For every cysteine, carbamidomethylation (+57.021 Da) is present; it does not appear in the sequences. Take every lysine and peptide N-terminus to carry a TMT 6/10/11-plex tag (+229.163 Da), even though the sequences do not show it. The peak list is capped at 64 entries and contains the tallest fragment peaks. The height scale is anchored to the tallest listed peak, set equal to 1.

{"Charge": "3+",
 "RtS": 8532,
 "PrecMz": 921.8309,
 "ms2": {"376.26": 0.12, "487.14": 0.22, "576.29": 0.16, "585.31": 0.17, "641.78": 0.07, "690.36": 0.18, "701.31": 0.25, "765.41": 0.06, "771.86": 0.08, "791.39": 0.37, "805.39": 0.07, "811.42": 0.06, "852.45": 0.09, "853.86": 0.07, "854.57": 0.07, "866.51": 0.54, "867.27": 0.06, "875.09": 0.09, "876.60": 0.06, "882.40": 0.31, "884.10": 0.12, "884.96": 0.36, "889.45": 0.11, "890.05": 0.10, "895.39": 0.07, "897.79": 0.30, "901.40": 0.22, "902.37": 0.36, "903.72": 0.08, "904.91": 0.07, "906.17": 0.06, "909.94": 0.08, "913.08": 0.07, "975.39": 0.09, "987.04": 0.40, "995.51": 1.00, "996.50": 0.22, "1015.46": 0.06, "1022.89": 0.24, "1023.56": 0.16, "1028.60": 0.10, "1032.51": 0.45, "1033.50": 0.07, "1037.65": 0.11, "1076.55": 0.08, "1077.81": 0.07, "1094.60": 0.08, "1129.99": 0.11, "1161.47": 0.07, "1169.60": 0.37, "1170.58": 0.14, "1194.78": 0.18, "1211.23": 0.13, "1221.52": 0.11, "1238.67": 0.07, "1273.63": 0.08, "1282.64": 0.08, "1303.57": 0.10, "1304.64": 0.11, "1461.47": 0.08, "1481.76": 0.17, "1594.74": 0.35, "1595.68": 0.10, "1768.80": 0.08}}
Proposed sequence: LVSD[Dehydrated]GQALPEMEIHLQTNAEK, 0.45 or LVS[Dehydrated]DGQALPEMEIHLQTNAEK, 0.30
Localization is not certain.
Measured neutral mass: 2762.471 Da
Identified fragments (first sequence): b8 995.51; b14²⁺ 866.51; y7 1032.51; b16²⁺ 987.04; y8 1169.60; y5 791.39; y6-NH3 902.37; y13²⁺ 884.96; b13 1594.74; b7 882.40; b8 isotope 996.50; y6-H2O 901.40; y4 690.36; b20²⁺ 1194.78; b12 1481.76; y8²⁺ 585.31; y3 576.29; y8 isotope 1170.58; y20²⁺ 1211.23; y1 376.26; b17²⁺ 1037.65; b10 1221.52; b19²⁺ 1129.99; b17-H2O²⁺ 1028.60; b13 isotope 1595.68; b18²⁺ 1094.60; y9 1282.64; y11²⁺ 771.86; y13 1768.80; y9²⁺ 641.78; y19²⁺ 1161.47; y7 isotope 1033.50; y7-NH3 1015.46; b6 811.42

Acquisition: Sampled organism(s): Homo sapiens. Sample details: run type: fraction series; strain: Jurkat; material: cells; health: T-cell acute lymphoblastic leukemia cell line; time: 4 hours; tmt channels: vehicle (DMSO) x3, ALV1 1 µM, ALV2 1 µM; fraction: 6. Proteolytic enzyme: trypsin. Spectra were recorded on Orbitrap Fusion Lumos using CID fragmentation. The fragment scans are low resolution (about ±0.5 m/z).